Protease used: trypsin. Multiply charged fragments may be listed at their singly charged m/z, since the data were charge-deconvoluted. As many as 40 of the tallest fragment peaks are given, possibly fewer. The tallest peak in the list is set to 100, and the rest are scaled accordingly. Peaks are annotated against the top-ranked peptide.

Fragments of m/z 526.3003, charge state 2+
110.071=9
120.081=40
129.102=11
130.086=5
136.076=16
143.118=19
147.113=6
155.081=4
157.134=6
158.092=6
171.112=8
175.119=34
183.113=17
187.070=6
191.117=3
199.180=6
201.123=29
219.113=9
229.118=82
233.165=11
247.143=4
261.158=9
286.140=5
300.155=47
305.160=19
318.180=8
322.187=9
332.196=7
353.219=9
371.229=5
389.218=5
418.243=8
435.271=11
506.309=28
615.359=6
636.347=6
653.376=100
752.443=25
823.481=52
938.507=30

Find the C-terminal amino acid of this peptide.
R, arginine.

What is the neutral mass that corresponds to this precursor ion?
The value is 1050.586 Da, the product of (m/z − 1.00728) and 2.

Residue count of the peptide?
It contains 9 residues.

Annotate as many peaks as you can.
  120.081 immonium F
  143.118 internal-AV-CO
  158.092 y1-NH3+
  171.112 internal-AV
  175.119 y1+
  187.070 internal-DA
  191.117 internal-FA-CO
  201.123 a2+
  219.113 internal-FA
  229.118 b2+
  233.165 internal-LF-CO
  247.143 internal-VF
  261.158 internal-LF
  286.140 internal-DAV
  300.155 b3+
  305.160 y2-NH3+
  318.180 internal-AVF
  322.187 y2+
  332.196 internal-FAL
  389.218 internal-AVFA
  418.243 y3-NH3+
  435.271 y3+
  506.309 y4+
  636.347 y5-NH3+
  653.376 y5+
  752.443 y6+
  823.481 y7+
  938.507 y8+

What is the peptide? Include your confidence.
  LDAVFALFR - confident, 99%

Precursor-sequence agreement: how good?
Calculated m/z: 526.3004; error: -0.2 ppm.

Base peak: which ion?
At m/z 653.376: y5+, corresponding to the last 5 residues (FALFR), charge 1+.

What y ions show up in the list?
y1, y2, y3, y4, y5, y6, y7 and y8.

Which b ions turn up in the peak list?
b2 and b3.